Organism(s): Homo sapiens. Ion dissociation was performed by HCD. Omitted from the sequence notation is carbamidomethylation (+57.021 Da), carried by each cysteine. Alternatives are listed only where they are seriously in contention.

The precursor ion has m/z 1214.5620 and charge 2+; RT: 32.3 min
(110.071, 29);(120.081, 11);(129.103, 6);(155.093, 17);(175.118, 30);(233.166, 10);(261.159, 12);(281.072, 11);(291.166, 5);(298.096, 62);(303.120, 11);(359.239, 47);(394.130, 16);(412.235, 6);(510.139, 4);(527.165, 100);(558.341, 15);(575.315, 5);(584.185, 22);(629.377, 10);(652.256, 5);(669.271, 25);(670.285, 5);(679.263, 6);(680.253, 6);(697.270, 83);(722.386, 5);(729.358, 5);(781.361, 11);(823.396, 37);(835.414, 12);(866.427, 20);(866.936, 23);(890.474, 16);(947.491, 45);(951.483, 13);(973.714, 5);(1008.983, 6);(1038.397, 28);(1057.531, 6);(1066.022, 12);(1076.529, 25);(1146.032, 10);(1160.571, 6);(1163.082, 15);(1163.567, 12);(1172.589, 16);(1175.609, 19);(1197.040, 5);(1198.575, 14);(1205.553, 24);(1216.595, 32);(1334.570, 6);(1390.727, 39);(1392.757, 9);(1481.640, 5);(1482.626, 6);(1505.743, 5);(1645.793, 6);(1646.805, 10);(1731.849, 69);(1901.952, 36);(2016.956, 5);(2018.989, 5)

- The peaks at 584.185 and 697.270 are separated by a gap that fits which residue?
  The residue matching the gap of 113.085 is leucine or isoleucine (L/I), residue mass 113.084.

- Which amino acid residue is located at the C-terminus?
  Residue: arginine (R).

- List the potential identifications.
  HCNN[+0.9840]GIPEDSKVEGPAFTDAIR
Est. probability: 0.99
Lower-ranked matches: n/a

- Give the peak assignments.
  110.071 Imm-H; 120.081 Imm-F; 175.118 y1+; 298.096 b2+; 359.239 y3+; 394.130 b3-H2O+; 510.139 b4-NH3+; 527.165 b4+; 575.315 y5+; 584.185 b5+; 669.271 a6+; 679.263 b6-H2O+; 680.253 b6-NH3+; 697.270 b6+; 722.386 y6+; 866.427 y16++; 866.936 y16++ iso1; 890.474 y8+; 947.491 y9+; 951.483 y18++; 1008.983 y19++; 1038.397 b9+; 1066.022 y20++; 1076.529 y10+; 1146.032 y21++; 1175.609 y11+; 1205.553 precursor-H2O++; 1334.570 b12-H2O+; 1390.727 y13+; 1481.640 b13+; 1505.743 y14+; 1731.849 y16+; 1901.952 y18+; 2016.956 y19+

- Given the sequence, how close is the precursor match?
  m/z calculated: 1214.5635. Resulting error: -1.3 ppm.

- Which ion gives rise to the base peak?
  m/z 527.165: b4+, the first 4 residues (HCNN), charge 1+.

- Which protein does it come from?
  Protein Niban 2 (NIBAN2, Q96TA1), residues 193 to 214.